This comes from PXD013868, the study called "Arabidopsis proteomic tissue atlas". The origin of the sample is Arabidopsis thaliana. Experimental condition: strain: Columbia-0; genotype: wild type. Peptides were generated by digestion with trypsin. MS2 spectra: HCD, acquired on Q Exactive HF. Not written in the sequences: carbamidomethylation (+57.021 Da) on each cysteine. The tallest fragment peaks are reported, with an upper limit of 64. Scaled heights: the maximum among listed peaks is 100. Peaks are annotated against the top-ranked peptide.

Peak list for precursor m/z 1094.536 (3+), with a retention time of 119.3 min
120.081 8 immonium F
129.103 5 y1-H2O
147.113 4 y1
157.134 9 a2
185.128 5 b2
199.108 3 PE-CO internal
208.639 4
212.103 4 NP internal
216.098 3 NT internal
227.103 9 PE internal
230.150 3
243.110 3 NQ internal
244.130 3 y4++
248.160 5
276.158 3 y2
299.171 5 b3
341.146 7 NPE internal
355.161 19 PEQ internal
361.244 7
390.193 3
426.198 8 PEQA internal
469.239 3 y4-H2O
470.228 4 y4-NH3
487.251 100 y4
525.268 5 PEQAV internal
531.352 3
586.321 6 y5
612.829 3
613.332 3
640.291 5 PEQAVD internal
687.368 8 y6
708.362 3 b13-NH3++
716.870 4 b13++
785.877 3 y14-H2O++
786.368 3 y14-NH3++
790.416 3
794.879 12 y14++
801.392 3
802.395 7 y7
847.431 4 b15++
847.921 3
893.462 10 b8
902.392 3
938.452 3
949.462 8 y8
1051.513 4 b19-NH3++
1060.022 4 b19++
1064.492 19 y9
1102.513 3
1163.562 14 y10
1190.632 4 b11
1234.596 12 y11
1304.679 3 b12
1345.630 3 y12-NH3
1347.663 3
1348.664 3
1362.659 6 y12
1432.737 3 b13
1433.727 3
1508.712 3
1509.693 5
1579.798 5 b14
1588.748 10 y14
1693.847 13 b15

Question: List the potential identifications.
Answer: AINTGWLHPSINQFNPEQAVDFDTVPNEK (prob. 99%)

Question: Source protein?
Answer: 3-oxoacyl-[acyl-carrier-protein] synthase I, chloroplastic (KAS1, P52410), residues 416 to 444.

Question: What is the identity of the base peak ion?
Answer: It is y4 at m/z 487.251: the last 4 residues (PNEK), charge 1+.